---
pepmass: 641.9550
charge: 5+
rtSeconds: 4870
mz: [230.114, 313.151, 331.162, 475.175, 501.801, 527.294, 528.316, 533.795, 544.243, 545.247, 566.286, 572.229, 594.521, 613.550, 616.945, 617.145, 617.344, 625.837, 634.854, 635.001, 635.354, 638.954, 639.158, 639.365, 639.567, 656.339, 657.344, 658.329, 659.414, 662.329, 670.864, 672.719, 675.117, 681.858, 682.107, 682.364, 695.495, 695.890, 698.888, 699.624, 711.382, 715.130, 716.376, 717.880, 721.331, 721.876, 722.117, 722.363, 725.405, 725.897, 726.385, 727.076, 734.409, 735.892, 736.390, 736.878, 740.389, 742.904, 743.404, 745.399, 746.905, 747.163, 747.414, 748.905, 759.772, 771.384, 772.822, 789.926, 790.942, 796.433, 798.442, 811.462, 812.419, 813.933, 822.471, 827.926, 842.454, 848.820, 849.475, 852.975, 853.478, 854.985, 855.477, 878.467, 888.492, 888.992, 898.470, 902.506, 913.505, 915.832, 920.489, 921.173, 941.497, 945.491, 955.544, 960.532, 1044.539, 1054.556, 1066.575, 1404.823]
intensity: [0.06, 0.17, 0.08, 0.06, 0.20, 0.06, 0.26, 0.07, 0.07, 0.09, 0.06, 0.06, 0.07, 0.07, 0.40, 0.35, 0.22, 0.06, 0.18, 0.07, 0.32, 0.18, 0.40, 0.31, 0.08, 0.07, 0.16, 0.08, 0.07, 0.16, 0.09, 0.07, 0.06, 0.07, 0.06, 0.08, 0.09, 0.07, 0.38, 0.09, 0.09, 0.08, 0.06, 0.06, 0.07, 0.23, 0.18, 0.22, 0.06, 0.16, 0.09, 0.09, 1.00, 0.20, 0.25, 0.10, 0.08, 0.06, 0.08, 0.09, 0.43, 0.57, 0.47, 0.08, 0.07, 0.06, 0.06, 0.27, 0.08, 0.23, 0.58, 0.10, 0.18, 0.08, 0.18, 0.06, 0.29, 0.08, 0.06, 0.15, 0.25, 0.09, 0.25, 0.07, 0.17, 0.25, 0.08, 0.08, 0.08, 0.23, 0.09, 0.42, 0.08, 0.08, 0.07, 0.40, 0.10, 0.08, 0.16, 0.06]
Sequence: TTQIGC(+57.02)LLRLEPNLQAQMYRLTLRTSK with an M+1 precursor
Estimated confidence: highly likely
Mods: carbamidomethylation on C6
Elemental formula: C138H238N42O41S2
Intensity explained: 29%
Protein: AP-2 complex subunit alpha-2 (AP2A2, O94973)
Location: 898-924
Measured neutral mass: 3204.739 Da (M+1 peak)
Residues the ladder does not order: T1-Q3, G5-C6, L7-E11, P12-N13, M18-K27
Matched peaks: b3-H2O 313.151 | b3 331.162 | y10²⁺ 634.854 | y10²⁺ iso1 635.354 | y11²⁺ 698.888 | y12-H2O²⁺ 725.405 | y12-NH3²⁺ 725.897 | y12²⁺ 734.409 | b13-NH3²⁺ 740.389 | b13²⁺ 748.905 | y13-NH3²⁺ 789.926 | b14-H2O²⁺ 796.433 | y13²⁺ 798.442 | y21³⁺ 848.820 | y14²⁺ 854.985 | y23³⁺ 921.173 | y16²⁺ 960.532

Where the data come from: The biological material was derived from Homo sapiens. Digestion was done with trypsin. Fragmentation was carried out by HCD.